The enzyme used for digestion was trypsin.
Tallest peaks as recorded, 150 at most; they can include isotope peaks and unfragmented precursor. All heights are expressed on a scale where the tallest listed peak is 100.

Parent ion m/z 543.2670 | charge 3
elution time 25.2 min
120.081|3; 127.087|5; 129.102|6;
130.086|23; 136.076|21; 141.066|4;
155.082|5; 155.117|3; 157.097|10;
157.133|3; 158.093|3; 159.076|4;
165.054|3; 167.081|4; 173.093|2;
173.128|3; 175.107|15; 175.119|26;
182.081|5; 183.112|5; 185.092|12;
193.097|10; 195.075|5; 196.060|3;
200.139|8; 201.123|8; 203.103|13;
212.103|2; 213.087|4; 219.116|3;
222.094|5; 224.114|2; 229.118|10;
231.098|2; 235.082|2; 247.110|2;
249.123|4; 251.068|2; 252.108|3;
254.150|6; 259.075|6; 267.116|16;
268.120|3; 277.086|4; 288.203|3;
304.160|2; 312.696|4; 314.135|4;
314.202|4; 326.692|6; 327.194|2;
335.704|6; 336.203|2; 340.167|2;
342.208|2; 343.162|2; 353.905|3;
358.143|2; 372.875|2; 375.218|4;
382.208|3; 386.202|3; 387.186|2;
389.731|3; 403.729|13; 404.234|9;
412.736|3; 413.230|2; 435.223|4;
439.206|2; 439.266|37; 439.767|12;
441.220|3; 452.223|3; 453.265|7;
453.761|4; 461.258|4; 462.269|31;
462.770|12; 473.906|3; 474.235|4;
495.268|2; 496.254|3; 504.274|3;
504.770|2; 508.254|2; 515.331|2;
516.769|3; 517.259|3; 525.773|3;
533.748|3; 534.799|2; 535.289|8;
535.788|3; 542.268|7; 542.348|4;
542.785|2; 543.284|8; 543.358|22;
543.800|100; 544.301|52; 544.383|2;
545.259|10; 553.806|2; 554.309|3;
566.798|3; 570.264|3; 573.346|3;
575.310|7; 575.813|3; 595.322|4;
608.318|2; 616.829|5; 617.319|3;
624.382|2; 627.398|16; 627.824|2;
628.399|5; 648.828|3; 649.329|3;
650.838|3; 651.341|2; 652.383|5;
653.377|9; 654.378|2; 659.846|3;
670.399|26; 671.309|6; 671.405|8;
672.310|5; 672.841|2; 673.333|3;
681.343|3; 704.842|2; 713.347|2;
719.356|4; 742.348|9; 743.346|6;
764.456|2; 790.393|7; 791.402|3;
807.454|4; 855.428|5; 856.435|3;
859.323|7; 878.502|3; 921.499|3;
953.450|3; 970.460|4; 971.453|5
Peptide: TTEM[Oxidation]VENHPNLK[Carbamyl]R (prob. 85%)
Chemical formula: C66H110N22O24S | Calculated mass: 1626.7784 Da | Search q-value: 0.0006 | Protein: GMC family oxidoreductase (GCM10007049_23180, A0A918US04) | Location: 63-75 | Protein's organism: Echinicola pacifica | Order not shown by the fragments: N10-K12
Fragment annotation: 158.093 (y1-17), 175.107 (a2), 175.119 (y1), 185.092 (b2-18), 203.103 (b2), 314.135 (b3-18), 335.704 (y5^2), 336.203 (y5^2 13C), 343.162 (int VEN), 461.258 (y7^2), 516.769 (y8-18^2), 517.259 (y8-17^2), 525.773 (y8^2), 566.798 (y9-17^2), 573.346 (y4), 575.310 (y9^2), 575.813 (y9^2 13C), 616.829 (y10-64^2), 648.828 (y10^2), 649.329 (y10^2 13C), 653.377 (y5-17), 654.378 (y5-17 13C), 670.399 (y5), 671.405 (y5 13C), 704.842 (y11-17^2), 713.347 (y11^2), 807.454 (y6), 921.499 (y7)